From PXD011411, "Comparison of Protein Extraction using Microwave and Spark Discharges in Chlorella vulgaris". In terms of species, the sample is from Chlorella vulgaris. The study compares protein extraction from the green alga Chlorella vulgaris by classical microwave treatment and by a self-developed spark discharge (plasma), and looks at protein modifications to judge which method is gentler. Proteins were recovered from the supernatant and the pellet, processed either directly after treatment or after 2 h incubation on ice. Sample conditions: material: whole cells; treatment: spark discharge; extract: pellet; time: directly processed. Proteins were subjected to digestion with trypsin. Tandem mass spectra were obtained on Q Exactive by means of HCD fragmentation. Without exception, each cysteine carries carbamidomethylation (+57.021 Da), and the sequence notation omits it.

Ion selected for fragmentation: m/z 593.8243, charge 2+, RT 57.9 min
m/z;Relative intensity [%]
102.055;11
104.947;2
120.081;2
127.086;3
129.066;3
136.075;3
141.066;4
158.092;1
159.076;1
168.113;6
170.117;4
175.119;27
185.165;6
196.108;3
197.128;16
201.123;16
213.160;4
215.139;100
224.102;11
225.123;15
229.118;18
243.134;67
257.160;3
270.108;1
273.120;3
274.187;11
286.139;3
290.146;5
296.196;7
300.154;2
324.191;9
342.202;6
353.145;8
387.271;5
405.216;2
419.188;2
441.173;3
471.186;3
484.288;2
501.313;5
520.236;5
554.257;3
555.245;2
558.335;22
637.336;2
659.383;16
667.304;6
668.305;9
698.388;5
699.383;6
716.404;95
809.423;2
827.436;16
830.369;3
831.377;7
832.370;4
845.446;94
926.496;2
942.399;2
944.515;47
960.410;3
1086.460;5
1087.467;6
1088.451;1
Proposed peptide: ELVEGTGNIVR
ID confidence: 99%
Modified residues: none
Molecular formula: C50H87N15O18
Precursor mass error: -1.1 ppm
Backbone bonds with an ion: 9 of 10
Protein: RRM domain-containing protein (D9Q98_002171, A0A9D4TVV3)
Location: 167-177
Neutral mass: 1185.634 Da
Residues whose order the peaks leave open: E1-L2
Assigned peaks: 175.119 -> y1, 274.187 -> y2, 387.271 -> y3, 501.313 -> y4, 558.335 -> y5, 659.383 -> y6, 716.404 -> y7, 845.446 -> y8, 944.515 -> y9, 243.134 -> b2, 342.202 -> b3, 158.092 -> y1-NH3, 257.160 -> y2-NH3, 484.288 -> y4-NH3, 698.388 -> y7-H2O, 699.383 -> y7-NH3, 827.436 -> y8-H2O, 926.496 -> y9-H2O, 225.123 -> b2-H2O, 324.191 -> b3-H2O, 102.055 -> a1, 215.139 -> a2, 141.066 -> int. GT-H2O, 159.076 -> int. GT, 185.165 -> int. LV-CO, 201.123 -> int. VE-CO, 213.160 -> int. LV, 229.118 -> int. VE, 273.120 -> int. TGN, 286.139 -> int. VEG